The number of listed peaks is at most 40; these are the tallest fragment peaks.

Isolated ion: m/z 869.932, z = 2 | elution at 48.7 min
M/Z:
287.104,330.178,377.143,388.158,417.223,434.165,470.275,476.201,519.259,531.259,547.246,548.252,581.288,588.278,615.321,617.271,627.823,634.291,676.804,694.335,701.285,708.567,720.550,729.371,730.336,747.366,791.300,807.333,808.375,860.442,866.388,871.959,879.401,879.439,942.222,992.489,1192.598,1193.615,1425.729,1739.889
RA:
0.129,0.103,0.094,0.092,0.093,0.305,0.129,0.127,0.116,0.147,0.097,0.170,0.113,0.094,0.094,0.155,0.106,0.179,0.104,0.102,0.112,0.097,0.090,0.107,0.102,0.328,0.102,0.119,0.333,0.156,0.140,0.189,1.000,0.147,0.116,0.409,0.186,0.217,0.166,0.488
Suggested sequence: NGDFISLIANYNQNR
How sure: confident, 99%
Mods: none
Formula: C75H115N23O25
Theoretical neutral mass: 1737.8434 Da
Explained intensity: 51%
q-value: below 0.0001
Protein's organism: Caulobacter vibrioides
Observed mass: 1737.849 Da
Specificity: one end was not made by the enzyme
Order not fixed by the main ion series: N1-D3, Q13-R15
Labelled peaks: b3 (287.104), y3 (417.223), b4 (434.165), a5 (519.259), y4 (531.259), b5 (547.246), b6 (634.291), y5 (694.335), b7-NH3 (730.336), b7 (747.366), y6 (808.375), b8 (860.442), y7 (879.401), y8 (992.489), y10 (1192.598)

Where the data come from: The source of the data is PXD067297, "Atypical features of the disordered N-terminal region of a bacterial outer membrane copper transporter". Sample species: Caulobacter vibrioides NA1000. Sample details: strain: NA1000; medium: PYE. The digest was prepared with trypsin. The spectra were recorded on timsTOF Pro.